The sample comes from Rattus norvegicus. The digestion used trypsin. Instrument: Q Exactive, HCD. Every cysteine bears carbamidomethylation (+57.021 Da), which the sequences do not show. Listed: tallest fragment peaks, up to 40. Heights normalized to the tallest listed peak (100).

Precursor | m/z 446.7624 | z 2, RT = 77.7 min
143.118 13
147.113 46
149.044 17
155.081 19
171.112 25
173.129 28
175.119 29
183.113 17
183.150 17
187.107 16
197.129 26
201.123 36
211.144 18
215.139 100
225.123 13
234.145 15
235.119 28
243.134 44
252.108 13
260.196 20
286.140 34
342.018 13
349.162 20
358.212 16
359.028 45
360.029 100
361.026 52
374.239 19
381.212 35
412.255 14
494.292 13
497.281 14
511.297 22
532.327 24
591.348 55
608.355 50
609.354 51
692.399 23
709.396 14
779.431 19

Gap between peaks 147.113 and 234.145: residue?
Measured gap 87.032 versus residue mass 87.032: a match to serine (S).

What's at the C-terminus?
Lysine [K].

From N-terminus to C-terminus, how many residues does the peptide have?
Residues: 8.

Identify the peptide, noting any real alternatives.
LSTPIFSK [confident]

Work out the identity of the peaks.
ion	m/z
y1	147.113
y2	234.145
y3	381.212
y4	494.292
y5	591.348
y6	692.399
y7	779.431
b2	201.123
b2-H2O	183.113
a2	173.129
internal STP	286.140
internal PIF	358.212